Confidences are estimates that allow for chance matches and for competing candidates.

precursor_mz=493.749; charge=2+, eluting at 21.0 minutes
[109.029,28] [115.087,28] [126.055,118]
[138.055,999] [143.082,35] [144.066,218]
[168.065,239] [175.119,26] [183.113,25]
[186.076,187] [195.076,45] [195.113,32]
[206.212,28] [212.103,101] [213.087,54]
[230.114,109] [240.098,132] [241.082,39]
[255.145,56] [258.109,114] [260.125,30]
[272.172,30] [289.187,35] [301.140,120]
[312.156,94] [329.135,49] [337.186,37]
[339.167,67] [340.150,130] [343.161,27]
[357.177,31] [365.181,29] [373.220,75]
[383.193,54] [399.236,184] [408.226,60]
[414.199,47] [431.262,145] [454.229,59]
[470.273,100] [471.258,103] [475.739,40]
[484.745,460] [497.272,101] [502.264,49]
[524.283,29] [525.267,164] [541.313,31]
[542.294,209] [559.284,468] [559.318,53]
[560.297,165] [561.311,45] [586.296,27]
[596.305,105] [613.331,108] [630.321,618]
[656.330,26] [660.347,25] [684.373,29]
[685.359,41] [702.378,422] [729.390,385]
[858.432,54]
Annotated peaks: 175.119 [y1]; 230.114 [a2]; 240.098 [b2-H2O]; 241.082 [b2-NH3]; 255.145 [y2-NH3]; 258.109 [b2]; 272.172 [y2]; 339.167 [b3-H2O]; 340.150 [b3-NH3]; 357.177 [b3]; 373.220 [y3]; 484.745 [parent-H2O^2]; 502.264 [y4]; 559.284 [y5]; 630.321 [y6]; 729.390 [y7]; 858.432 [y8]
Proposed peptides:
#1 QEVAGETPR [0.99]
Modifications: none; Bond coverage: 8 of 8; Protein's organism: Streptococcus pneumoniae; Order taken from the database: none

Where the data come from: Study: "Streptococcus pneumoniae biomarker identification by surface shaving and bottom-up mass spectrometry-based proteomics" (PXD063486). Sample organism: Streptococcus pneumoniae. Experimental condition: strain: CCUG 17113; material: intact cells (surface-shaved peptides); medium: Columbia agar with 5% horse blood; time: 18 h (stationary phase); extract: trypsin surface shaving; method: Orbitrap Fusion Lumos, DDA. Protein digestion was performed with trypsin.